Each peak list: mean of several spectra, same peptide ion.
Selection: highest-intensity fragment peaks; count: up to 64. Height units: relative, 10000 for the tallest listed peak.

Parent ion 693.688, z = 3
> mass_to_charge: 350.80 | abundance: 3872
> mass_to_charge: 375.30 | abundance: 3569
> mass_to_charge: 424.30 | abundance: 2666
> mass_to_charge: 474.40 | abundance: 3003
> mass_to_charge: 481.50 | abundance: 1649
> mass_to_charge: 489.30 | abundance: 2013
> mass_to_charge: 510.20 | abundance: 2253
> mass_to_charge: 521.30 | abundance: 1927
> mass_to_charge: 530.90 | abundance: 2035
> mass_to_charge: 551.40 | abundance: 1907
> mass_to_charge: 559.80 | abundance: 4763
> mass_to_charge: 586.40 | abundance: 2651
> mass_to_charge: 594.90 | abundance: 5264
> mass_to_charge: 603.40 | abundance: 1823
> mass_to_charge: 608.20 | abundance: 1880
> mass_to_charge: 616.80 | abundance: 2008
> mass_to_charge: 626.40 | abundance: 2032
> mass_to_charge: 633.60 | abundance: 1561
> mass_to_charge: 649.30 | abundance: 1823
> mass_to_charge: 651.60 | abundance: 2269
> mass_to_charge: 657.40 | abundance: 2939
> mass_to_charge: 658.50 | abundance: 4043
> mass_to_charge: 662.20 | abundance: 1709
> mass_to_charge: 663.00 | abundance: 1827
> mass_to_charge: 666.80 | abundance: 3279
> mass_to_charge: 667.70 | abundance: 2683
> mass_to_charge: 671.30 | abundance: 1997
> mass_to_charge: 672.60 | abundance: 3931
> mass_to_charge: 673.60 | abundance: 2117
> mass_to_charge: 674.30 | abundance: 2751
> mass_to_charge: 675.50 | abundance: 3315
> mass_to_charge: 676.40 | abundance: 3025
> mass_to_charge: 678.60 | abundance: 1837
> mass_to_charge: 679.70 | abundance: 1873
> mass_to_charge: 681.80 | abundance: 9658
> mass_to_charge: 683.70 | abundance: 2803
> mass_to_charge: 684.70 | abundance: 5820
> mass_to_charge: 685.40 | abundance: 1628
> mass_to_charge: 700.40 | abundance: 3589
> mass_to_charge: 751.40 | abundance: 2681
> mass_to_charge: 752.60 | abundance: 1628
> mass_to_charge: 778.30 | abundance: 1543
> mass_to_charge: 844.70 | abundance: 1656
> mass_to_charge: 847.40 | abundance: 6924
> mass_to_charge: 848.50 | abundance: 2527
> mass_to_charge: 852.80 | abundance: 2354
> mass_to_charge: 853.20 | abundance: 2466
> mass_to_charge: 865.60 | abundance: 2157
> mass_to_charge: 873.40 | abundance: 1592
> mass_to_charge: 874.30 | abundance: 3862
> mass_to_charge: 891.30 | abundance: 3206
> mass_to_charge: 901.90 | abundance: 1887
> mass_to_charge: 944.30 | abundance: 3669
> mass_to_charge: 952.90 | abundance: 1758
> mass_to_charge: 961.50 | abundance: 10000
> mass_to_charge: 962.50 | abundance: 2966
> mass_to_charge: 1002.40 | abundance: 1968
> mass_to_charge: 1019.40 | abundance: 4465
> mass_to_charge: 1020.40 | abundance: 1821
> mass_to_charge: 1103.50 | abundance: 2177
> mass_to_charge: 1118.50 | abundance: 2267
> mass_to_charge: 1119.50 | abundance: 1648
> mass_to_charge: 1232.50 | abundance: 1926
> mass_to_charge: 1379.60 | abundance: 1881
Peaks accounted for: 375.30 is y3, 474.40 is y4, 603.40 is y5, 700.40 is y6, 350.80 is y6²⁺, 847.40 is y7, 424.30 is y7²⁺, 961.50 is y8, 481.50 is y8²⁺, 530.90 is y9²⁺, 594.90 is y11²⁺, 651.60 is y12²⁺, 901.90 is y17²⁺, 778.30 is b7, 891.30 is b8, 1019.40 is b10, 510.20 is b10²⁺, 1118.50 is b11, 559.80 is b11²⁺, 1232.50 is b12, 616.80 is b12²⁺, 1379.60 is b13, 853.20 is b16²⁺, 952.90 is b18²⁺, 674.30 is b6-NH3, 873.40 is b8-H2O, 848.50 is y7+i, 962.50 is y8+i, 1020.40 is b10+i, 1119.50 is b11+i
Top hit: YINEGNSIGAVNFPEVSLR (prob. 99%)
Cleavages seen: 11 of 18
From protein: Putative D-3-phosphoglycerate dehydrogenase (SPCC364.07, P87228)
Position in protein: 367-385
Order not fixed by the main ion series: Y1-I2, N3-S7, G9-A10, S17-L18

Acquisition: The sample comes from Schizosaccharomyces pombe. The method of fragmentation was CID. Fragment tolerance: 0.5 m/z.